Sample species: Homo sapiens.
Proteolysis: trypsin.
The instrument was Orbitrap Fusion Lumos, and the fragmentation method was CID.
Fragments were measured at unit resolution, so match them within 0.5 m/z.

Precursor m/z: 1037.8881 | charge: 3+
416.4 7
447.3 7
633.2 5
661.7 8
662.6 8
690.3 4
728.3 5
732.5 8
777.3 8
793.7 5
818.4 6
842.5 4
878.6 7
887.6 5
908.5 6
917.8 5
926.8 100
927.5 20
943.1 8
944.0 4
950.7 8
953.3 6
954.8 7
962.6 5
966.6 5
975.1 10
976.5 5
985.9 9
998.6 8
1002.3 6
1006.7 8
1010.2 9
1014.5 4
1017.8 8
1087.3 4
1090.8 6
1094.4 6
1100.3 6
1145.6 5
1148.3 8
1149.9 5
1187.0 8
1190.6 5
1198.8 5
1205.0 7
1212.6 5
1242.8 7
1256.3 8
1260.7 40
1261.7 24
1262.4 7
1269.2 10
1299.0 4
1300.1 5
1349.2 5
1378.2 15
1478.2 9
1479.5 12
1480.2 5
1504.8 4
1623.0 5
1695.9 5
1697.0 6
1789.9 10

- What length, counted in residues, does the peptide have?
  21 residues in total.

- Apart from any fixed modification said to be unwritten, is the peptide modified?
  Yes, it carries a TMT 6/10/11-plex tag on the N-terminus, a TMT 6/10/11-plex tag on K15 and a TMT 6/10/11-plex tag on K21.

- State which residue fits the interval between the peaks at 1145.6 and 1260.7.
  The spacing of 115.1 matches aspartate (D), whose residue mass is 115.0.

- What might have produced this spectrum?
  [+229.1629]-EGPVQFEEDPFGLDK[+229.1629]FLEEAK[+229.1629] (very strong, 99%)

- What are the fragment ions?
  y12^2+	926.8
b9	1260.7
b9 M+1	1261.7
b14	1789.9
y13-H2O^2+	975.1
y16^2+	1187.0
b7-H2O	998.6
y7^2+	661.7
y2	447.3
b2	416.4
y5	818.4
b6	887.6
b8	1145.6
b11	1504.8

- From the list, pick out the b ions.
  b2, b6, b8, b9, b11 and b14.

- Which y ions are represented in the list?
  y2, y5, y7, y12 and y16.

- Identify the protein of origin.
  SNW domain-containing protein 1 (SNW1, Q13573), residues 489 to 509.

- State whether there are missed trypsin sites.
  After K15; 1 in total.